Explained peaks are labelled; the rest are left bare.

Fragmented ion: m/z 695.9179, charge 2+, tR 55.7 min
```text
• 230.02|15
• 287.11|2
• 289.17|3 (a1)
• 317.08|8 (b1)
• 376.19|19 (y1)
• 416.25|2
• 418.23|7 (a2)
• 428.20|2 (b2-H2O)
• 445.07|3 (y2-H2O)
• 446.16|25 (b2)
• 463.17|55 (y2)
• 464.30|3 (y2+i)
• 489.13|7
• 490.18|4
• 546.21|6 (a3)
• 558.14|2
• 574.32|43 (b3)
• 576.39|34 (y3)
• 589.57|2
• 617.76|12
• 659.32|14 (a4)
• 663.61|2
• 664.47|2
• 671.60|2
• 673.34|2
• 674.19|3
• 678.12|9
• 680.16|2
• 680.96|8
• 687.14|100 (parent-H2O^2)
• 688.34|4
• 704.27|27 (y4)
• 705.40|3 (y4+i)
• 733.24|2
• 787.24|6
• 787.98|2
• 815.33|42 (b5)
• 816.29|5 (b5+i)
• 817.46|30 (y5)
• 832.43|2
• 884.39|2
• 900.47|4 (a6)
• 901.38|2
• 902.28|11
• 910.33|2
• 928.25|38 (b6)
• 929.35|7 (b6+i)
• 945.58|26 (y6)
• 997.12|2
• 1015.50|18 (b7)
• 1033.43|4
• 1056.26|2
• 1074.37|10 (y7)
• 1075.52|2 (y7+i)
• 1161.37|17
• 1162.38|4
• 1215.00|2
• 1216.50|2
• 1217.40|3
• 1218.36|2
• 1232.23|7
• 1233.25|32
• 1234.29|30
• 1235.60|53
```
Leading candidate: [TMT6plex]-SEQIQISK[TMT6plex] (prob. 99%)
Explained intensity: 67% | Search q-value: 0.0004 | Species: Mus musculus | Order not fixed by the main ion series: none

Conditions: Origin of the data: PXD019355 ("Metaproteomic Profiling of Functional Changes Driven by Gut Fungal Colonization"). The sample was sourced from Mus musculus. Sample details: material: jejunal tissue. Protease: trypsin. Peptides were fragmented with CID and the spectra were recorded on Orbitrap Fusion Lumos. Expect fragment mass errors of up to 0.5 m/z.